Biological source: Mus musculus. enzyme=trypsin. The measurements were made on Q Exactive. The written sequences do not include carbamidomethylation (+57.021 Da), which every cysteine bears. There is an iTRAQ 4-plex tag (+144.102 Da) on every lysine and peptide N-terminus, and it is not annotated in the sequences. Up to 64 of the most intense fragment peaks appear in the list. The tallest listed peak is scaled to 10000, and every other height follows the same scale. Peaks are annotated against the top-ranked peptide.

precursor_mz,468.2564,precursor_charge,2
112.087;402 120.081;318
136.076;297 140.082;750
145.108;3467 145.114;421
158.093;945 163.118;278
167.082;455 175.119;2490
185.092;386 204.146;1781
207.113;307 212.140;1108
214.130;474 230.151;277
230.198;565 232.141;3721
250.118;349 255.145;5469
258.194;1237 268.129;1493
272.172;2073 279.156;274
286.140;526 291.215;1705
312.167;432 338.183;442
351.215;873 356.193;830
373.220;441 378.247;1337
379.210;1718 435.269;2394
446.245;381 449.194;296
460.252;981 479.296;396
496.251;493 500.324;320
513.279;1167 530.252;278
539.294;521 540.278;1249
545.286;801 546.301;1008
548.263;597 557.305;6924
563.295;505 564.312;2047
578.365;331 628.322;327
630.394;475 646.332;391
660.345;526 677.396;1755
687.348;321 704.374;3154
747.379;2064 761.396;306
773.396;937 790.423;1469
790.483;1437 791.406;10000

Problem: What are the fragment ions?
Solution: y1 +R (175.119), y2 +P (272.172), y3 +T (373.220), y4 +S (460.252), y5 +P (557.305), y5^2 (279.156), y6 +F (704.374), b1 +S (232.141), b2 +F (379.210), b4 +PS (563.295), b6 +TP (761.396), y1-NH3 (158.093), y2-NH3 (255.145), y3-NH3 (356.193), y5-H2O (539.294), y5-NH3 (540.278), y6-NH3 (687.348), b4-H2O (545.286), b5-H2O (646.332), a1 (204.146), a2 (351.215), internal-PS-H2O (167.082), internal-PS (185.092), internal-PST-H2O (268.129), internal-PST (286.140), immonium R-NH3 (112.087), immonium F (120.081), whole tag (145.108)

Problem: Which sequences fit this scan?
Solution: SFPSTPR (0.99)

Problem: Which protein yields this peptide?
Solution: Tektin-5 (Tekt5, G5E8A8), residues 475 to 481.

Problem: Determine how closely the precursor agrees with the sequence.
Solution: Theoretical m/z 468.2570; mass error -1.2 ppm.

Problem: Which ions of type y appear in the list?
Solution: y1, y2, y3, y4, y5 and y6.